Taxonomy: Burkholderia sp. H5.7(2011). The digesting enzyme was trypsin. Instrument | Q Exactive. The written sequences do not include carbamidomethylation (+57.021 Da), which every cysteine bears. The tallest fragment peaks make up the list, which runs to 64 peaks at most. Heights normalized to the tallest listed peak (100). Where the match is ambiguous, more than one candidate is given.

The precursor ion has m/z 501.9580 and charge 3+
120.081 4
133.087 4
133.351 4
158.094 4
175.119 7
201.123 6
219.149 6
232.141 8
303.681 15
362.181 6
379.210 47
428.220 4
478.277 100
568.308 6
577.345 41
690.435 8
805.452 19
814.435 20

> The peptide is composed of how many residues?
14 residues long.

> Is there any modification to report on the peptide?
No reportable modification.

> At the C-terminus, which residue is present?
Arginine, written R.

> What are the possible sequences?
1. LGTNSLLDLVVFGR (confidence 0.99)

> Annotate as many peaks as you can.
mz,ion
175.119,y1
232.141,y2
379.210,y3
478.277,y4
577.345,y5
690.435,y6
805.452,y7
814.435,b8
158.094,y1-17
362.181,y3-17
568.308,b6-18
201.123,int SL
120.081,imm(F)

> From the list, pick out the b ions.
b8.

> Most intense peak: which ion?
The ion y4 gives the peak at m/z 478.277; it corresponds to the last 4 residues (VFGR), charge 1+.